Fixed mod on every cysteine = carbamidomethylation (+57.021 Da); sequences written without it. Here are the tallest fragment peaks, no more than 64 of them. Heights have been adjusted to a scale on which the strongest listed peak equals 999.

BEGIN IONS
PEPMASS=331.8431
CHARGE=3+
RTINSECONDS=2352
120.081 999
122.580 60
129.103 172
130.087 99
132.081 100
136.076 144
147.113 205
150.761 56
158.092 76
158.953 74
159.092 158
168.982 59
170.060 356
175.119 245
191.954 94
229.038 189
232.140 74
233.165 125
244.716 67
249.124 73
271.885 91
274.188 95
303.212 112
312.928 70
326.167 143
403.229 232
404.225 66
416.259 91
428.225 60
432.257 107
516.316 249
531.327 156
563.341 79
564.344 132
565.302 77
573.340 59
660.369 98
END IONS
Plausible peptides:
- WFEVEKR (prob. 0.99)
Formula: C47H68N12O12; Calculated monoisotopic mass: 992.5080 Da; Mass error: -0.5 ppm; Cleavages seen: 6 of 6; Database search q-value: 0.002; Source protein: Dedicator of cytokinesis protein 4 (DOCK4, Q8N1I0); Residues: 1455-1461; Stretches of unproven order: none
Labelled peaks:
ion	m/z
imm(F)	120.081
y_1	175.119
imm(W)	159.092
y_4	531.327
precursor-17^3	326.167
y_2	303.212
y_3	432.257
y_5	660.369
y_1-17	158.092
y_6^2	404.225

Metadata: Sample from Homo sapiens. Sample conditions: material: frontal cortex; clinical group: Alzheimer's disease. The proteins underwent trypsin digestion. Instrument: Orbitrap Eclipse, HCD.